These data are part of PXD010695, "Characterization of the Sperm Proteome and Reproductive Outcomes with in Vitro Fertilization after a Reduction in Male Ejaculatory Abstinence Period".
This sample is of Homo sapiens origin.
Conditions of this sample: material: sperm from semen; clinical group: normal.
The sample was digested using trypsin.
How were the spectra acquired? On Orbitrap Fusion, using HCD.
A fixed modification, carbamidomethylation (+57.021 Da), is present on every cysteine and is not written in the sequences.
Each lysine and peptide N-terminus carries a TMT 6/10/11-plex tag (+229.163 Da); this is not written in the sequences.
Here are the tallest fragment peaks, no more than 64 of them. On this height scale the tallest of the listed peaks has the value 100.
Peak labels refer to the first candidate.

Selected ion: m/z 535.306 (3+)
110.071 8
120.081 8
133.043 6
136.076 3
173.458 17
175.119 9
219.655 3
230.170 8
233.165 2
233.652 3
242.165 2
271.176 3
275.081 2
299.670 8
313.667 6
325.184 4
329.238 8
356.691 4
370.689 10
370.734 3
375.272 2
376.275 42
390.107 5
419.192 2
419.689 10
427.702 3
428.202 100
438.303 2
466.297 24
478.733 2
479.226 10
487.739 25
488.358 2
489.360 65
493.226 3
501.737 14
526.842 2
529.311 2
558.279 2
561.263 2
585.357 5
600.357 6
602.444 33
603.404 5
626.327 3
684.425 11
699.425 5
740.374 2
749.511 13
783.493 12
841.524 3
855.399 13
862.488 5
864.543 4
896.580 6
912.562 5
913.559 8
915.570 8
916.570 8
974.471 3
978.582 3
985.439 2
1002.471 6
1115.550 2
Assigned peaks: y1 +K = 376.275; y2 +I = 489.360; y3 +L = 602.444; y4 +F = 749.511; y5 +D = 864.543; y6 +N = 978.582; b1 +V = 329.238; b2 +H = 466.297; b2++ = 233.652; b3 +C = 626.327; b3++ = 313.667; b4 +N = 740.374; b4++ = 370.689; b5 +D = 855.399; b5++ = 428.202; b6 +F = 1002.471; b6++ = 501.737; b7 +L = 1115.550; b7++ = 558.279; b5-NH3++ = 419.689; b6-NH3 = 985.439; b6-NH3++ = 493.226; a2 = 438.303; a6 = 974.471; internal-CN = 275.081; internal-CND = 390.107; Imm-H = 110.071; Imm-F = 120.081; Imm-C(cam) = 133.043; whole tag = 230.170
Rank 1: VHCNDFLIK (0.99)
Formula: C67[13C]8H120N16[15N]2O18S
Monoisotopic mass: 1602.8958 Da
Matched intensity: 68%
Bond coverage: 8 of 8
Order not fixed by the main ion series: none
Probable second peptide in the scan: GNALVVLR, 2+, precursor 535.85. Ions: y1 = 175.119; b4 = 585.357; b5 = 684.425; b6 = 783.493; b7 = 896.580